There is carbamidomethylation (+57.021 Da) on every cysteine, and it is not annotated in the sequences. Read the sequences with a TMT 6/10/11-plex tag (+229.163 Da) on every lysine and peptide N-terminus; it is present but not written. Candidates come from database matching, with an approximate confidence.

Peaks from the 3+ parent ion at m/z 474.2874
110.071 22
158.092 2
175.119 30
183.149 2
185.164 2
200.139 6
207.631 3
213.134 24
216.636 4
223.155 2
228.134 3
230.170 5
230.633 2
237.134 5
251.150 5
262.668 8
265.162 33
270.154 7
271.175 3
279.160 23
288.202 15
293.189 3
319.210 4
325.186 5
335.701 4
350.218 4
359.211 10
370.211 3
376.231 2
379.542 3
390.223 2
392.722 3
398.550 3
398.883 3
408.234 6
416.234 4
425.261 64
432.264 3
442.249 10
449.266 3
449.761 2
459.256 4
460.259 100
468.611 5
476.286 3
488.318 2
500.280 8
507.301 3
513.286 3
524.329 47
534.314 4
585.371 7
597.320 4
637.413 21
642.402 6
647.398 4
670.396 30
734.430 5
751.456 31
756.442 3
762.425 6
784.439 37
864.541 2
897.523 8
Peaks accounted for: 175.119 (y1+) | 288.202 (y2+) | 425.261 (y3+) | 213.134 (y3++) | 524.329 (y4+) | 262.668 (y4++) | 637.413 (y5+) | 319.210 (y5++) | 751.456 (y6+) | 376.231 (y6++) | 864.541 (y7+) | 359.211 (b1+) | 460.259 (b2+) | 670.396 (b4+) | 784.439 (b5+) | 897.523 (b6+) | 158.092 (y1-NH3+) | 271.175 (y2-NH3+) | 408.234 (y3-NH3+) | 507.301 (y4-NH3+) | 734.430 (y6-NH3+) | 442.249 (b2-H2O+) | 432.264 (a2+) | 642.402 (a4+) | 756.442 (a5+) | 468.611 (precursor-NH3+++) | 200.139 (internal-LN-CO) | 223.155 (internal-HL-CO) | 228.134 (internal-LN) | 237.134 (internal-VH) | 251.150 (internal-HL) | 325.186 (internal-PLN) | 350.218 (internal-LVH) | 110.071 (immonium H) | 230.170 (cleaved tag)
Top hit: ETPLNLVHLR (almost certain, 99%)
Chemical formula: C61[13C]4H110N17[15N]O17
Backbone bonds with an ion: 9 of 9
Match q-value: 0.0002
Protein's organism: Oceanidesulfovibrio marinus
Measured neutral mass: 1419.840 Da
Stretches of unproven order: none

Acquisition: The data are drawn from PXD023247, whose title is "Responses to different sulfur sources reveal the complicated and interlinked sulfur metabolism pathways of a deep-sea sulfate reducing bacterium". Derived from Oceanidesulfovibrio marinus. Experimental condition: run type: fraction series; strain: CS1; material: cells. Protein digestion was performed with trypsin. Instrument: Q Exactive Plus (fragmentation by HCD).